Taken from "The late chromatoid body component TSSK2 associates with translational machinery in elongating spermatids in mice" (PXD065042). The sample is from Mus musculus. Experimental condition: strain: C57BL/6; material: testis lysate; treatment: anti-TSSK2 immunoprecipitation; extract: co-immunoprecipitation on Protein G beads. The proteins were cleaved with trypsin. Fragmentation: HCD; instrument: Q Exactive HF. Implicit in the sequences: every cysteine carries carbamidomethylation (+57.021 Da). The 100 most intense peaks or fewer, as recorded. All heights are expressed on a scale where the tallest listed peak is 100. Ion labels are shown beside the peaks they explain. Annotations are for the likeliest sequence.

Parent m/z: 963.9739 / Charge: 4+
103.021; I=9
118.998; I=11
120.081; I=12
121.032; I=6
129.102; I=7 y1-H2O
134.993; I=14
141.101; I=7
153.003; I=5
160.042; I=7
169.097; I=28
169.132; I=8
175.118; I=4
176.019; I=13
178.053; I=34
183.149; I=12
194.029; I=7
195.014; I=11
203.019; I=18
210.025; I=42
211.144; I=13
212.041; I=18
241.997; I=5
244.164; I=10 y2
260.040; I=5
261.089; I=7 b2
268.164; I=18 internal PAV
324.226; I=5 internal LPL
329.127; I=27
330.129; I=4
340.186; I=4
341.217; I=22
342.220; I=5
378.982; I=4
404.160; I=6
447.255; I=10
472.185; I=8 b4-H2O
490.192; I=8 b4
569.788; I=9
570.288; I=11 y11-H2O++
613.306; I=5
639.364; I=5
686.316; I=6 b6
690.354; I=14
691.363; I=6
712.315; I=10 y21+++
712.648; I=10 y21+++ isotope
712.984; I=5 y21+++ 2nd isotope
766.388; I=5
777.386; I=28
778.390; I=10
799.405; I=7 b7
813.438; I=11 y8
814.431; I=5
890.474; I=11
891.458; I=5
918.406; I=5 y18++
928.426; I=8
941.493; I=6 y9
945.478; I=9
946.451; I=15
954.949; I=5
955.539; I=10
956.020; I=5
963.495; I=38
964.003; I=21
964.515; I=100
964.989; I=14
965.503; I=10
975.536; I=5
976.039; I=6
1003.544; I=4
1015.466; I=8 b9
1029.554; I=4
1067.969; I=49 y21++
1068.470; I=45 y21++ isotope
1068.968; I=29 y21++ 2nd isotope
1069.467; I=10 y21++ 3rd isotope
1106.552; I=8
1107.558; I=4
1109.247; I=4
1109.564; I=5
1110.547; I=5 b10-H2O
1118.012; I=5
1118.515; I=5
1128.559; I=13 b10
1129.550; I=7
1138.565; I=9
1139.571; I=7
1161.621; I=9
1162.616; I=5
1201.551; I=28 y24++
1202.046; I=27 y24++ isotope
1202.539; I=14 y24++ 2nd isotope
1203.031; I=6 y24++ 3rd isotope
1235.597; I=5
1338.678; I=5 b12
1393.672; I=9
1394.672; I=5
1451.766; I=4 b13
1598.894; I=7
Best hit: METQPVLTDLPLLPAVPMAGDCSSTATDQPGKESAPK
ID confidence: high
PTMs: only the fixed ones
Theoretical neutral mass: 3851.8631 Da
Error: +0.9 ppm
Explained intensity: 32%
Bonds covered: 13 of 36
Source protein: Leucine-rich repeat-containing protein 46 (Lrrc46, Q9DAP0)
Location: 232-268